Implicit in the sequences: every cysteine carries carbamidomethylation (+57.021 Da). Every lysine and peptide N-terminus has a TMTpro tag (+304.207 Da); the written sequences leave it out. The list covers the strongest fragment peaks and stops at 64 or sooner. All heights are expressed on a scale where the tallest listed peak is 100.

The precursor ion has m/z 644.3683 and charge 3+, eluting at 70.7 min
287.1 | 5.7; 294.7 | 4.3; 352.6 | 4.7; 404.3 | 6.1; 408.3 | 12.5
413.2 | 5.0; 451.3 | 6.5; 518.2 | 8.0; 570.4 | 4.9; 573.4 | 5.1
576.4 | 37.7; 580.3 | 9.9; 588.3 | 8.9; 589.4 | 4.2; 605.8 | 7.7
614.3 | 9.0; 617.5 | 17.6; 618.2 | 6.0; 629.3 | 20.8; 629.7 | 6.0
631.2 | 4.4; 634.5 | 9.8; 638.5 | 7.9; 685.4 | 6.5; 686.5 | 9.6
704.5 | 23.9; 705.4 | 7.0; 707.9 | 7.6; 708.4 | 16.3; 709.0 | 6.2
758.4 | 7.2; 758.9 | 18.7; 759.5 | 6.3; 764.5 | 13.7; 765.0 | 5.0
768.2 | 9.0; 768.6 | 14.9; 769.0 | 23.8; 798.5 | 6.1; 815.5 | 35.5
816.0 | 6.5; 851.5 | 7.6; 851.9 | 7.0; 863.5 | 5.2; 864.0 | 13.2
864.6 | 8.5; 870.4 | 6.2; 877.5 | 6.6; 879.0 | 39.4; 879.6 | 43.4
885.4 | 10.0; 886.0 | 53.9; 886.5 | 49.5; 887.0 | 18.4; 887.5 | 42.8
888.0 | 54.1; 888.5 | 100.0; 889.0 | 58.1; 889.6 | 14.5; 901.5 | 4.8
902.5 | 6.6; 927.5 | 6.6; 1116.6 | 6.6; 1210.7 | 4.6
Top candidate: VNVSPSVELEELRR [firm]
Mods: only the fixed ones
Molecular formula: C77[13C]7H144N22[15N]2O27
Calculated monoisotopic mass: 1930.0808 Da
Mass error: +1.2 ppm
Matched intensity: 31%
Bonds covered: 8 of 13
Protein match: AAA ATPase forming ring-shaped complexes (arc, A0A291Q4L0)
Location: 121-134
Taxon: Streptomyces formicae
Measured neutral mass: 1930.083 Da
Annotated peaks: 404.3 -> b(1); 408.3 -> y(6)^2; 518.2 -> b(2); 573.4 -> y(4); 614.3 -> y(10)^2; 617.5 -> b(3); 685.4 -> y(5)-NH3; 686.5 -> b(4)-H2O; 704.5 -> b(4); 705.4 -> b(4) iso1; 764.5 -> y(13)^2; 798.5 -> y(6)-NH3; 815.5 -> y(6); 879.0 -> b(13)^2; 888.5 -> b(6); 927.5 -> y(7)-NH3; 1116.6 -> b(8)

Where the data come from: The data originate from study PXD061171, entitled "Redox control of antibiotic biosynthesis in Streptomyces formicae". The sample was sourced from Streptomyces formicae. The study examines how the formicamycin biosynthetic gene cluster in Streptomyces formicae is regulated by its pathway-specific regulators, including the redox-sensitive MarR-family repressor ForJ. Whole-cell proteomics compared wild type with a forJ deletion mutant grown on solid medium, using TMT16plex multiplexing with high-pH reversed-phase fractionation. Conditions of this sample: material: whole-cell biomass; medium: SFM agar; time: 5 days growth. Cleavage enzyme: trypsin. The instrument in this experiment was Orbitrap Eclipse; ions were fragmented by CID. MS2 resolution: low (0.5 m/z tolerance).